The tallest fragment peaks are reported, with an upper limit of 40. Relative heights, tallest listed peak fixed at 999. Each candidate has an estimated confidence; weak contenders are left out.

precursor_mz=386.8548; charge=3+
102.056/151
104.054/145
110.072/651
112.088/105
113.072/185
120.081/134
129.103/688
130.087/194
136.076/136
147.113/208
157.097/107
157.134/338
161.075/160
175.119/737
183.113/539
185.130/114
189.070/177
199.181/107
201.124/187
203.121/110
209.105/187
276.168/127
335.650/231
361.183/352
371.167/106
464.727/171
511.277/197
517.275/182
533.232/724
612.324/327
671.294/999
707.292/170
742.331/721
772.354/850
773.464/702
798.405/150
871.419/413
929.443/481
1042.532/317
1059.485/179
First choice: VGMVC[+57.0215]THQAR [firm]
Modifications: carbamidomethylation on C5 | Molecular formula: C46H79N17O14S2 | Mass error: -0.7 ppm | Bond coverage: 7 of 9 | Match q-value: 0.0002 | Taxon: Trypanosoma brucei
Fragment annotation:
* 104.05 = immonium M
* 110.07 = immonium H
* 112.09 = immonium R-NH3
* 129.10 = a2
* 157.10 = b2
* 175.12 = y1
* 511.28 = y4
* 612.32 = y5
* 772.35 = y6
* 871.42 = y7
* 1059.49 = y9

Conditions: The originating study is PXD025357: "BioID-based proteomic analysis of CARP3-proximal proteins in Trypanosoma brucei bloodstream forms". Sample species: Trypanosoma brucei. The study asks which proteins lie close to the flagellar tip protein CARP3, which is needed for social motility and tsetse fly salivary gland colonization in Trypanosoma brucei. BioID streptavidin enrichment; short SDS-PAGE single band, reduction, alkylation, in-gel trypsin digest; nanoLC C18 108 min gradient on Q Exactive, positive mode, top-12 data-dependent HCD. Experimental condition: material: cells; time: bloodstream form. Cleavage enzyme: trypsin. Analysis was carried out on Q Exactive. Fragment m/z values are singly charged equivalents where a charge could be assigned, and as recorded otherwise.